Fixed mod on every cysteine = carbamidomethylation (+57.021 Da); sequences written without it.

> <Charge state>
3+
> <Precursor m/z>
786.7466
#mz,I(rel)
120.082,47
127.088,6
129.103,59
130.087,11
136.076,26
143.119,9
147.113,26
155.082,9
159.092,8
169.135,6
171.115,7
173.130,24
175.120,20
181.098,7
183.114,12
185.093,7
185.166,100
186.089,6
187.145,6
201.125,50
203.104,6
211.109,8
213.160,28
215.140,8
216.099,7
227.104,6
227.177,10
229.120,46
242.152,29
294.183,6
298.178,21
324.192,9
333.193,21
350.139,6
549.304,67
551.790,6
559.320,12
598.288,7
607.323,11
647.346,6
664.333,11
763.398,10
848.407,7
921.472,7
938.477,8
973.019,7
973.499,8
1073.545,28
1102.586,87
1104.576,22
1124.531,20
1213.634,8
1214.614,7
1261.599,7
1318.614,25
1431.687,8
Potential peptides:
  VIGSGEATIVLGHGFGTDQSVWK (90%)
Elemental formula: C106H164N28O33
Monoisotopic mass: 2357.2016 Da
Intensity explained: 38%
Backbone bonds with an ion: 8 of 22
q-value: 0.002
Neutral mass: 2357.218 Da
Residues the ladder does not order: V1-I2, G3-V10, G14-D18, Q19-V21
Peak labels: imm(F) 120.082 | y1-H2O 129.103 | y1-NH3 130.087 | y1 147.113 | imm(W) 159.092 | a2 185.166 | b2 213.160 | y2 333.193 | y5 647.346 | y21 2+ 1073.545 | y10 1124.531 | y11 1261.599 | y12 1318.614 | y13 1431.687

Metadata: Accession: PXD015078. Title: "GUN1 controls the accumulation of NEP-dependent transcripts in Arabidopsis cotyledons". The sample is from Arabidopsis thaliana. Conditions of this sample: strain: Col-0; genotype: wild type; material: seedlings (cotyledons); treatment: lincomycin; time: 6 days after sowing; extract: soluble protein fraction. Proteolytic enzyme: trypsin. Analysis was carried out on Q Exactive.